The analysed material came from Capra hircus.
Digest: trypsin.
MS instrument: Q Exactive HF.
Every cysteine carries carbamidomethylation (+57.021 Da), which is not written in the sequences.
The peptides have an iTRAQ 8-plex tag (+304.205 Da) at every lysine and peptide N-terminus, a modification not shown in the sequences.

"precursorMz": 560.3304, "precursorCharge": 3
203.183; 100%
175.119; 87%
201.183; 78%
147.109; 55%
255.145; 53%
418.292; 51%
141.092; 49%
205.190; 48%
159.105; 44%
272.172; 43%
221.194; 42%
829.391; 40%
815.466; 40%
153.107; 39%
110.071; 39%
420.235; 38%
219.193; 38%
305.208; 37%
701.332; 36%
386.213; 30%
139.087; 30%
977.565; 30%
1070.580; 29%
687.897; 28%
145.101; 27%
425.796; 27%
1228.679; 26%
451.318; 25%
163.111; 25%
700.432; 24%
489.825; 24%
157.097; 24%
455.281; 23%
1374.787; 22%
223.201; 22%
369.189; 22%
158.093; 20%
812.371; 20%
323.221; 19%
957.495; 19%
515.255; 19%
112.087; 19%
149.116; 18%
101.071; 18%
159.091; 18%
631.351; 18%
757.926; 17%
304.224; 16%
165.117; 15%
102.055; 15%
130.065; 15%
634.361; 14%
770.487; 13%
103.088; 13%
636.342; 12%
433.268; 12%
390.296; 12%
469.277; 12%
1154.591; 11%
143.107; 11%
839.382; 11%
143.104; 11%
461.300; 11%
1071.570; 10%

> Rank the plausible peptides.
LKQWENPR (confidence 99%)

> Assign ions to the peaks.
- imm(Q), 101.07
- imm(E), 102.06
- imm(R-17), 112.09
- y1-17, 158.09
- imm(W), 159.09
- y1, 175.12
- y2-17, 255.15
- y2, 272.17
- y3-17, 369.19
- y3, 386.21
- a1, 390.30
- b1, 418.29
- b2(2+), 425.80
- b3(2+), 489.83
- y4, 515.26
- y7(2+), 631.35
- y5, 701.33
- y6-17, 812.37
- y6, 829.39

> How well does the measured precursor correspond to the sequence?
theoretical_mz=560.3331; error=-4.9 ppm.